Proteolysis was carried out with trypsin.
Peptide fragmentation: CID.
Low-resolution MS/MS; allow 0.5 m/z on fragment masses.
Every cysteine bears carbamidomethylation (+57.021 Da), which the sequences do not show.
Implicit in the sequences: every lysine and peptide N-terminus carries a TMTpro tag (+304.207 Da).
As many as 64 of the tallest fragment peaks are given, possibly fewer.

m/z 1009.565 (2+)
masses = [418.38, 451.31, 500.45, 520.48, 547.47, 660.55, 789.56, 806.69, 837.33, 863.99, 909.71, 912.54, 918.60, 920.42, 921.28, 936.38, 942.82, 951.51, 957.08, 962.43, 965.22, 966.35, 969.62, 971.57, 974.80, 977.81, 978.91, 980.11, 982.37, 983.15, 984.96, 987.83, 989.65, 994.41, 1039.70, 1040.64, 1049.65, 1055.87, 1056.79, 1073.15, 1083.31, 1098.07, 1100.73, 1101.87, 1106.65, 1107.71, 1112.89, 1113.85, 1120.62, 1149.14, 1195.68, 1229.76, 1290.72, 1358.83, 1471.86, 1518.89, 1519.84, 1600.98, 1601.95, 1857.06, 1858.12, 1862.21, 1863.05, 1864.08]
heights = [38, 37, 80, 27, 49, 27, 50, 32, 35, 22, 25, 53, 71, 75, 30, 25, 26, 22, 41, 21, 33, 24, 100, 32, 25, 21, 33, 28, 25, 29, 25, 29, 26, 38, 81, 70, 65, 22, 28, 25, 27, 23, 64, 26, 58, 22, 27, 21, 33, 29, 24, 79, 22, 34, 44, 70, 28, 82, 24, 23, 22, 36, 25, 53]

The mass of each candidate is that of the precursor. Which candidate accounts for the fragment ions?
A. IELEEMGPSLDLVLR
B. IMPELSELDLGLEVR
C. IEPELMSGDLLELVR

Best fit: A

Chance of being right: 0.99
Matched peaks:
418.38  b1
500.45  y4
547.47  b2
660.55  b3
789.56  b4
912.54  y8
918.60  b5
969.62  y9
1049.65  b6
1100.73  y10
1101.87  y10 isotope
1106.65  b7
1107.71  b7 isotope
1229.76  y11
1290.72  b9
1358.83  y12
1471.86  y13
1518.89  b11
1519.84  b11 isotope
1600.98  y14
1601.95  y14 isotope